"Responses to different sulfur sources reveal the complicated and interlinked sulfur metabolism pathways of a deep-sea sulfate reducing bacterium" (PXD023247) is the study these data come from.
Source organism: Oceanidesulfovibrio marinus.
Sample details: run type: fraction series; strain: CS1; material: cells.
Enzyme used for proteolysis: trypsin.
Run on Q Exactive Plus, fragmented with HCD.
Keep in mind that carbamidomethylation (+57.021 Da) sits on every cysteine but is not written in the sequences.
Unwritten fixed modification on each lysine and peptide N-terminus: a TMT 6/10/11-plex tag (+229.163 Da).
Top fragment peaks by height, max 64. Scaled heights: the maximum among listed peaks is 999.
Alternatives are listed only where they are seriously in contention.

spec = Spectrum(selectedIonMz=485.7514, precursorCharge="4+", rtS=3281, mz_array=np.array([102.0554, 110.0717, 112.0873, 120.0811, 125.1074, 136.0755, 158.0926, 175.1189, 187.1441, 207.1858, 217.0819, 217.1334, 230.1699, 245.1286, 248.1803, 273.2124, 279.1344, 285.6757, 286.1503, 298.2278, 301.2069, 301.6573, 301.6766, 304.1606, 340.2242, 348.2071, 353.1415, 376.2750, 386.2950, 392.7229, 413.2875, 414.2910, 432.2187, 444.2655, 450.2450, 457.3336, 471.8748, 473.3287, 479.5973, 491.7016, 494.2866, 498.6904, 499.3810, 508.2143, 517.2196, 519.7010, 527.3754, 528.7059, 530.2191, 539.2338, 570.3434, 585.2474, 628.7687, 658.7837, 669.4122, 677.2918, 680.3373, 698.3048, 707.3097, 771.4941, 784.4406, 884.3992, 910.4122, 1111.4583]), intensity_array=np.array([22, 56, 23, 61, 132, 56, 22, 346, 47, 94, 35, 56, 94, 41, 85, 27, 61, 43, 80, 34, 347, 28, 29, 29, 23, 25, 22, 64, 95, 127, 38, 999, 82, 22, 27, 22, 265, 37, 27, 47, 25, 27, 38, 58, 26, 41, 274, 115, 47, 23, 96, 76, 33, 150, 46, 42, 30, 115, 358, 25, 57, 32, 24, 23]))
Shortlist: {"ALIPFLPGGYPDQER and a calcium ion in place of two protons (+37.947 Da), position not fixed by the fragments": "90%"}
Protein match: Tryptophan synthase alpha chain (trpA, A0ABX6NH40); Precursor neutral mass: 1938.976 Da
Peak labels:
imm(E): 102.0554
imm(R-NH3): 112.0873
imm(F): 120.0811
imm(Y): 136.0755
y1-NH3+: 158.0926
y1+: 175.1189
internal-PF-CO: 217.1334
tag ion: 230.1699
internal-PF: 245.1286
a1+: 273.2124
y2-H2O+: 286.1503
b1+: 301.2069
y2+: 304.1606
a2+: 386.2950
b2+: 414.2910
y3+: 432.2187
a3+: 499.3810
y9-H2O++: 519.7010
b3+: 527.3754
y9++: 528.7059
y10++: 585.2474
y11++: 658.7837
y12-H2O++: 698.3048
y12++: 707.3097
b5+: 771.4941